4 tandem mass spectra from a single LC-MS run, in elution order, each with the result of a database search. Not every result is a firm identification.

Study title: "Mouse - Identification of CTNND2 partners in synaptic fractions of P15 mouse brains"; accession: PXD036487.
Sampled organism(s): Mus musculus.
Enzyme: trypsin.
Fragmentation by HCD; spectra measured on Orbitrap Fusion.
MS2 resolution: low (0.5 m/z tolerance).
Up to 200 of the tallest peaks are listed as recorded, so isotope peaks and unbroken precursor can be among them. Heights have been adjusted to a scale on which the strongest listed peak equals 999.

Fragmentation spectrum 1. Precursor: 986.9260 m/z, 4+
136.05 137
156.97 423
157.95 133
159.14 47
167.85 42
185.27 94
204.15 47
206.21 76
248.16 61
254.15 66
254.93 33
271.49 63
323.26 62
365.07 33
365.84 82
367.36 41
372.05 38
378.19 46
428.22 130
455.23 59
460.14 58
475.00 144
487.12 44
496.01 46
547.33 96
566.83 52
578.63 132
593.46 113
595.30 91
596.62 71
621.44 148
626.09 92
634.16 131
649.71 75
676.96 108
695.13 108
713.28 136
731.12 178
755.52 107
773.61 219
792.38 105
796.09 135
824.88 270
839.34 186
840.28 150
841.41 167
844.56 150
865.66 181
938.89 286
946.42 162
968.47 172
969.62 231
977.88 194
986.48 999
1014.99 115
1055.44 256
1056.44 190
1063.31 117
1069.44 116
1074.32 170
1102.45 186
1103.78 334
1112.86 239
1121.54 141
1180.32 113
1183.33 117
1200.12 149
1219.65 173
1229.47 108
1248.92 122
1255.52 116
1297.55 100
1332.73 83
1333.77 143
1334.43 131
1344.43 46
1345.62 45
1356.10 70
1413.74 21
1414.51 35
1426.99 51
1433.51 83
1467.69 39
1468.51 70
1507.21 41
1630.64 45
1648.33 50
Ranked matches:
#1 QNHSKYPAPSSSSSSSSSSSSSSPSSVNYSESNSTDSTK selected as M+1: strong, 90%
Theoretical neutral mass: 3942.6747 Da
Assigned peaks:
- y(2), 248.16
- y(8), 839.34
- y(9), 968.47
- y(10), 1055.44
- y(12), 1332.73
- y(22)(2+), 1112.86
- y(24)(2+), 1200.12
- b(5), 595.30
- b(7)(2+), 428.22
- b(15)(2+), 773.61
- b(23)(2+), 1121.54
- y(13)-18, 1413.74
- y(13)-17, 1414.51
- b(27)-18(2+), 1297.55
- immonium Y, 136.05
- y(10) iso1, 1056.44

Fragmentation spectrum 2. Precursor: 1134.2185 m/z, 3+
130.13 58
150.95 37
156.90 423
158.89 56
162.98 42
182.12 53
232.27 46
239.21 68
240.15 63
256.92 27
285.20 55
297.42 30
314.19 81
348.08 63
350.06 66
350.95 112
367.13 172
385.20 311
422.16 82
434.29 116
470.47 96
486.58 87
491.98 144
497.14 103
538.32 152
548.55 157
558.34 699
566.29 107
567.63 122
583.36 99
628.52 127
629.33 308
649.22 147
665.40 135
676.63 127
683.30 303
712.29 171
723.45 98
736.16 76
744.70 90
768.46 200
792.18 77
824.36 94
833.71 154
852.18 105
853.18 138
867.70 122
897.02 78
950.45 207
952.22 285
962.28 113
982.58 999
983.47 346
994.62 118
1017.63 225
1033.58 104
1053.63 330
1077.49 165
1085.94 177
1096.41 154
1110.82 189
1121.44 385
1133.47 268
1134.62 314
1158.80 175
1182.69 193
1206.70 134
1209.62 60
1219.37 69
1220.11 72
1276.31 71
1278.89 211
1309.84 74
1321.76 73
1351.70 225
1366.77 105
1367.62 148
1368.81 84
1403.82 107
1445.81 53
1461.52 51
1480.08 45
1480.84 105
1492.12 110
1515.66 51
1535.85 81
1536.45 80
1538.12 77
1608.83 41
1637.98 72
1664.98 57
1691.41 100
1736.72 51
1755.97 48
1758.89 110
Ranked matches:
#1 Q[+0.9840]PQTQQQQQQQQQQQGLGQQAPQQAPSQAR: very weak, 15%
#2 QPQTQQ[+0.9840]QQQQQQQQQGLGQQAPQQAPSQAR: very weak, 15%
#3 QPQTQQQQQQQQQQQGLGQQAPQQAPSQAR selected as M+1: very weak, 10%
#4 QPQTQQQQQQQQQQQGLGQQ[+0.9840]APQQAPSQAR: very weak, 5%
#5 something else: weak, 55%
Assigned peaks, taking the likeliest candidate:
- y(5), 558.34
- y(6), 629.33
- y(9), 982.58
- y(9)(2+), 491.98
- y(10), 1053.63
- y(12), 1309.84
- y(13), 1366.77
- y(16), 1664.98
- y(17)(2+), 897.02
- b(6), 712.29
- b(9), 1096.41
- b(12), 1480.84
- b(13), 1608.83
- b(14), 1736.72
- b(19)(2+), 1110.82
- b(5)-18, 566.29
- b(8)-18, 950.45
- y(9) iso1, 983.47

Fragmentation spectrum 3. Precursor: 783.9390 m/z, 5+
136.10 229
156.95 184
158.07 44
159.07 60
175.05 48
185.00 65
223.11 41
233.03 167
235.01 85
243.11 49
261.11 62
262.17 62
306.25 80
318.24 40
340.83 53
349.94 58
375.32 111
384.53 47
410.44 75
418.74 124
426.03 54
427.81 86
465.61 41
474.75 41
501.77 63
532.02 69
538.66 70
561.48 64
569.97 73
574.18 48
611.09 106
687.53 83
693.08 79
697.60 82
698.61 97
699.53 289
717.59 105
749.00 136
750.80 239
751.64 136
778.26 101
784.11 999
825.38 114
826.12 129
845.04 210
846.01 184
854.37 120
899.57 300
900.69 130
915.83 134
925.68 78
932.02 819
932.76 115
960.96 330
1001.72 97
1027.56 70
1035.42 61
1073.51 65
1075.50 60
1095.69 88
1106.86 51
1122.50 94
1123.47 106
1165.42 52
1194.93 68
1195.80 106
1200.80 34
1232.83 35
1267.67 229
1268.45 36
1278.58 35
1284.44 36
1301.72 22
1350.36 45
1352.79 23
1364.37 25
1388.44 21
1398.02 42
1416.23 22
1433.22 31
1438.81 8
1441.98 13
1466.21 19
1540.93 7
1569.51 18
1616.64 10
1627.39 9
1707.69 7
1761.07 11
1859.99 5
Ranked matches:
#1 HGSGSGQSSSYSPYGSGSGWSSSRGPYESGSGHSSGLGHR selected as M+1: very weak, 30%
#2 something else: moderate, 70%
Assigned peaks:
- y(1), 175.05
- y(12)(2+), 569.97
- y(13), 1267.67
- y(20)(2+), 1001.72
- y(22)(2+), 1123.47
- y(23)(3+), 778.26
- y(25)(3+), 826.12
- y(27)(3+), 899.57
- y(28)(3+), 932.02
- y(29)(3+), 960.96
- b(7), 611.09
- b(7)(2+), 306.25
- b(8)(2+), 349.94
- b(11), 1035.42
- b(12), 1122.50
- b(10)-18, 854.37
- y(2)(2+) or y(1)-18, 156.95
- immonium Y, 136.10
- immonium W, 159.07

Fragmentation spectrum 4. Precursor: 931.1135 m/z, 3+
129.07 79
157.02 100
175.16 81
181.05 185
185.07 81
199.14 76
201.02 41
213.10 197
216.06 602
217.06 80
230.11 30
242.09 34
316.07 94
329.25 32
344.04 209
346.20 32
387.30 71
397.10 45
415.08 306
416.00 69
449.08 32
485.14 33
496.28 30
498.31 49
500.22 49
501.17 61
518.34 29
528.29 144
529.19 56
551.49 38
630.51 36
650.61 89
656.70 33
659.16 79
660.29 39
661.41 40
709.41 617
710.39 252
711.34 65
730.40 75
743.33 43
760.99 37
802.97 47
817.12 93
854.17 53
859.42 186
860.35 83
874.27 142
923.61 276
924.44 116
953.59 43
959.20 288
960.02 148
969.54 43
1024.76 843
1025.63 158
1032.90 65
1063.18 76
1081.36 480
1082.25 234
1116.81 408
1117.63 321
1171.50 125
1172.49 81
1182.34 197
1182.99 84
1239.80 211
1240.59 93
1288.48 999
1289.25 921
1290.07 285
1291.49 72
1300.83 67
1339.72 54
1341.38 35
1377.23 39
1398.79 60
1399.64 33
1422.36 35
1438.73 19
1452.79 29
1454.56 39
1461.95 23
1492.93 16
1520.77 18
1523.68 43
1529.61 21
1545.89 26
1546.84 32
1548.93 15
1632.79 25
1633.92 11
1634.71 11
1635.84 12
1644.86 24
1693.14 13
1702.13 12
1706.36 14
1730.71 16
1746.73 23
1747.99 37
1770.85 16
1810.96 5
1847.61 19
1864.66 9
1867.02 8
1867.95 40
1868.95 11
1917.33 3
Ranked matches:
#1 SQPDMAIMAVNSFVKDCEDPNPLIR selected as M+1: strong, 95%
Theoretical neutral mass: 2789.3187 Da
Assigned peaks:
- y(1), 175.16
- y(4), 498.31
- y(6), 709.41
- y(8), 953.59
- y(10), 1171.50
- y(11)(2+), 650.61
- y(12), 1398.79
- y(13), 1545.89
- y(14), 1632.79
- y(14)(2+), 817.12
- y(15), 1746.73
- y(16)(2+), 923.61
- y(17)(2+), 959.20
- y(18)(2+), 1024.76
- y(19)(2+), 1081.36
- y(20)(2+), 1116.81
- y(21)(2+), 1182.34
- y(22)(2+), 1239.80
- y(23)(2+), 1288.48
- b(2), 216.06
- b(7), 743.33
- b(8), 874.27
- b(2)-17, 199.14
- y(1)-18 or b(3)(2+), 157.02
- y(6) iso1, 710.39
- y(10) iso1, 1172.49
- y(12) iso1, 1399.64
- y(14) iso1, 1633.92